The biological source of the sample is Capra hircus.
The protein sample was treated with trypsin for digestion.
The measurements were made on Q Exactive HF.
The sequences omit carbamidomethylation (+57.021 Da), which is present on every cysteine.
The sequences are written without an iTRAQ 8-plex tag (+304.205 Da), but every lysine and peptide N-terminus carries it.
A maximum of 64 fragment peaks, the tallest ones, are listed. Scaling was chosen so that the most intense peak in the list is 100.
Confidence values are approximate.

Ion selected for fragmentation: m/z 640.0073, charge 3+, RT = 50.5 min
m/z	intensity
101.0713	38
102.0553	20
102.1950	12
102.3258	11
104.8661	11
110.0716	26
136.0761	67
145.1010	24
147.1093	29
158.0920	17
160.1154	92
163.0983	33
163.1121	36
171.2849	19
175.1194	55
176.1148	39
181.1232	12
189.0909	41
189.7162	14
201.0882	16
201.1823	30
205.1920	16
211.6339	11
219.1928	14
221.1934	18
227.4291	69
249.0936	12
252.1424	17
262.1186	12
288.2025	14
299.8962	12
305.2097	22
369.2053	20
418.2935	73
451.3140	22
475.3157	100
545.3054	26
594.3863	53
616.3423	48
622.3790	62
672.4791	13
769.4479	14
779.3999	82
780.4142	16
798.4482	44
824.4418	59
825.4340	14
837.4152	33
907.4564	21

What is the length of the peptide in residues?
Its length is 13 residues.

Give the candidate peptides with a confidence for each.
IGFFNQQYAEQLR
Estimated probability: 99%

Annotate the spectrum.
[(475.3157, "b2"), (779.3999, "y6"), (418.2935, "b1"), (136.0761, "imm(Y)"), (622.3790, "b3"), (175.1194, "y1"), (594.3863, "a3"), (616.3423, "y5"), (101.0713, "imm(Q)"), (545.3054, "y4"), (305.2097, "tag ion"), (907.4564, "y7"), (102.0553, "imm(E)"), (158.0920, "y1-NH3"), (769.4479, "b4"), (288.2025, "y2"), (262.1186, "FN internal")]

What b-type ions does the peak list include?
b1, b2, b3 and b4.

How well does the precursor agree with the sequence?
Using the theoretical m/z of 640.0090, one obtains an error of -2.6 ppm.

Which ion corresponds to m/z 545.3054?
m/z 545.3054: y4, the last 4 residues (EQLR), charge 1+.

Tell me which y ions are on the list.
y1, y2, y4, y5, y6 and y7.